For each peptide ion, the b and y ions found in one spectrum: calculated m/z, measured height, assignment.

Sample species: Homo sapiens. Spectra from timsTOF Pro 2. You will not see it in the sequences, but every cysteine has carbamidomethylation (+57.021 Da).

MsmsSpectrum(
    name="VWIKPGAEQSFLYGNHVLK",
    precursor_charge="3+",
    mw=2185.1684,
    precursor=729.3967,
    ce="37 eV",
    data={286.155: (98, "b2+"), 359.265: (63, "y3+"), 376.726: (29, "b7++"), 399.239: (45, "b3+"), 415.730: (79, "y7++"), 472.272: (36, "y8++"), 496.324: (13, "y4+"), 505.277: (52, "b9++"), 545.806: (52, "y9++"), 548.793: (91, "b10++"), 589.322: (100, "y10++"), 610.367: (24, "y5+"), 667.389: (76, "y6+"), 752.445: (23, "b7+"), 781.902: (14, "y14++"), 830.428: (18, "y15++"), 830.452: (66, "y7+"), 894.476: (30, "y16++"), 914.462: (13, "b16++"), 943.536: (56, "y8+"), 951.018: (31, "y17++"), 963.997: (95, "b17++"), 1090.604: (24, "y9+"), 1096.579: (51, "b10+"), 1177.636: (29, "y10+"), 1243.647: (25, "b11+")}
)

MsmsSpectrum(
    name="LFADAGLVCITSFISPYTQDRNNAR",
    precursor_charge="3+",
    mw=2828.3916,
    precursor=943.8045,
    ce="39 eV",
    data={261.160: (33, "b2+"), 332.197: (28, "b3+"), 447.224: (79, "b4+"), 518.261: (100, "b5+"), 575.282: (73, "b6+"), 617.800: (55, "y10++"), 661.316: (13, "y11++"), 688.366: (77, "b7+"), 717.858: (13, "y12++"), 787.435: (12, "b8+"), 791.392: (15, "y13++"), 834.908: (70, "y14++"), 885.432: (89, "y15++"), 941.974: (27, "y16++"), 947.466: (35, "b9+"), 1021.989: (67, "y17++"), 1071.523: (30, "y18++"), 1128.066: (51, "y19++"), 1156.576: (51, "y20++"), 1192.095: (43, "y21++"), 1249.608: (28, "y22++"), 1285.127: (32, "y23++")}
)

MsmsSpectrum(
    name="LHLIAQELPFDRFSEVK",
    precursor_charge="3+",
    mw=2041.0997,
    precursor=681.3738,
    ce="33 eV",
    data={246.181: (48, "y2+"), 251.150: (100, "b2+"), 364.234: (14, "b3+"), 403.232: (71, "b7++"), 477.318: (34, "b4+"), 548.355: (55, "b5+"), 562.790: (59, "y9++"), 619.332: (34, "y10++"), 676.414: (12, "b6+"), 747.883: (83, "y12++"), 783.402: (83, "y13++"), 805.457: (25, "b7+"), 834.449: (26, "b14++"), 839.944: (30, "y14++"), 880.452: (29, "y7+"), 896.486: (91, "y15++"), 1027.521: (56, "y8+"), 1124.573: (73, "y9+"), 1237.658: (25, "y10+"), 1565.796: (25, "y13+")}
)

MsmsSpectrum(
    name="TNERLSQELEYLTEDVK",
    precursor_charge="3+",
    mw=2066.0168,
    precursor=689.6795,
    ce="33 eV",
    data={434.227: (29, "y7++"), 479.733: (19, "b8++"), 490.251: (10, "y4+"), 501.242: (30, "b4+"), 536.275: (21, "b9++"), 591.298: (100, "y5+"), 614.326: (10, "b5+"), 704.383: (10, "y6+"), 867.446: (31, "y7+"), 958.459: (51, "b8+"), 983.492: (22, "y16++"), 996.488: (49, "y8+"), 1071.543: (27, "b9+"), 1109.573: (27, "y9+"), 1200.585: (10, "b10+")}
)

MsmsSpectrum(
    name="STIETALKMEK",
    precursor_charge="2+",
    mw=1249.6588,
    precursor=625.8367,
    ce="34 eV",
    data={189.087: (100, "b2+"), 407.196: (84, "y3+"), 431.214: (40, "b4+"), 535.291: (16, "y4+"), 648.375: (31, "y5+"), 716.383: (63, "b7+"), 719.412: (66, "y6+"), 820.460: (89, "y7+"), 949.502: (89, "y8+"), 1062.586: (46, "y9+")}
)

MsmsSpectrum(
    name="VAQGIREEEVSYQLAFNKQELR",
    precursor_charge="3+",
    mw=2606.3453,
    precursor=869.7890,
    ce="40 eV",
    data={299.171: (24, "b3+"), 556.291: (30, "b10++"), 559.819: (59, "y9++"), 599.807: (100, "b11++"), 623.849: (51, "y10++"), 673.399: (37, "y5+"), 705.380: (30, "y11++"), 745.368: (51, "b13++"), 787.442: (48, "y6+"), 934.510: (31, "y7+"), 1005.548: (61, "y8+"), 1012.506: (49, "b9+"), 1111.574: (14, "b10+"), 1673.849: (33, "b15+")}
)

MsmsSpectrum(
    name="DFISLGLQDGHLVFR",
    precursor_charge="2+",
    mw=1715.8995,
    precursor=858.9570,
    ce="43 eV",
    data={263.103: (68, "b2+"), 322.187: (59, "y2+"), 376.187: (59, "b3+"), 421.256: (53, "y3+"), 463.219: (74, "b4+"), 534.340: (52, "y4+"), 576.303: (26, "b5+"), 633.324: (27, "b6+"), 671.399: (23, "y5+"), 728.420: (87, "y6+"), 746.408: (12, "b7+"), 843.447: (22, "y7+"), 971.506: (52, "y8+"), 1084.590: (41, "y9+"), 1141.611: (100, "y10+"), 1254.695: (23, "y11+"), 1341.727: (27, "y12+"), 1454.811: (41, "y13+")}
)

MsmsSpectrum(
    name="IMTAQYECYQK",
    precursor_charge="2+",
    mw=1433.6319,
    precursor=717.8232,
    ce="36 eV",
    data={245.132: (72, "b2+"), 346.180: (18, "b3+"), 417.217: (49, "b4+"), 438.235: (20, "y3+"), 545.275: (20, "b5+"), 598.265: (40, "y4+"), 708.339: (22, "b6+"), 727.308: (69, "y5+"), 890.371: (69, "y6+"), 1018.430: (25, "y7+"), 1089.467: (32, "y8+"), 1160.475: (9, "b9+"), 1190.515: (100, "y9+"), 1321.555: (35, "y10+")}
)

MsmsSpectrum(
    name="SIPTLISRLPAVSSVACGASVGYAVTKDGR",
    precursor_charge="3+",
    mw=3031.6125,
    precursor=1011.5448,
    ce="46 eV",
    data={475.262: (41, "y4+"), 576.310: (100, "y5+"), 576.804: (39, "y11++"), 612.323: (76, "y12++"), 624.887: (100, "b12++"), 625.392: (68, "b6+"), 640.833: (97, "y13++"), 675.378: (37, "y6+"), 746.416: (17, "y7+"), 796.972: (76, "b16++"), 805.901: (44, "y16++"), 849.417: (19, "y17++"), 892.933: (51, "y18++"), 966.500: (17, "y9+"), 1065.569: (64, "y10+"), 1152.601: (86, "y11+"), 1204.621: (36, "y24++"), 1223.638: (17, "y12+"), 1248.767: (19, "b12+"), 1261.163: (44, "y25++"), 1280.659: (19, "y13+"), 1416.755: (81, "y28++"), 1511.727: (56, "y15+")}
)

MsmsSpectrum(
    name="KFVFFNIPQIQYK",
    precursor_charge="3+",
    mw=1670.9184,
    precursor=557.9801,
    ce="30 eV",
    data={375.239: (41, "b3+"), 388.719: (100, "y6++"), 445.261: (49, "y7++"), 522.307: (32, "b4+"), 551.319: (14, "y4+"), 649.351: (13, "y10++"), 679.377: (22, "y5+"), 776.430: (47, "y6+"), 783.419: (53, "b6+")}
)

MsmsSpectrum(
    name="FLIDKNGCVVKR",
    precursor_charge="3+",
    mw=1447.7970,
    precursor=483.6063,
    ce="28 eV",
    data={261.160: (81, "b2+"), 303.214: (13, "y2+"), 402.282: (60, "y3+"), 480.774: (100, "y8++"), 501.351: (49, "y4+"), 538.287: (40, "y9++"), 594.830: (94, "y10++"), 661.381: (56, "y5+"), 718.403: (52, "y6+"), 832.446: (11, "y7+"), 960.541: (11, "y8+"), 1075.568: (26, "y9+")}
)

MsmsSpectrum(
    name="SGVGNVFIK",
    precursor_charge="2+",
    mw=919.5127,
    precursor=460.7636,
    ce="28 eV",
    data={260.197: (46, "y2+"), 407.265: (38, "y3+"), 506.334: (21, "y4+"), 514.262: (44, "b6+"), 620.377: (56, "y5+"), 677.398: (100, "y6+"), 776.466: (48, "y7+"), 833.488: (54, "y8+")}
)

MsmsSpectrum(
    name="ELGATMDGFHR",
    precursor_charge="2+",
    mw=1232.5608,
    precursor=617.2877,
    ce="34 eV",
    data={312.178: (33, "y2+"), 459.246: (47, "y3+"), 472.240: (26, "b5+"), 516.268: (40, "y4+"), 631.295: (100, "y5+"), 762.335: (12, "y6+"), 863.383: (11, "y7+"), 934.420: (34, "y8+"), 991.441: (23, "y9+")}
)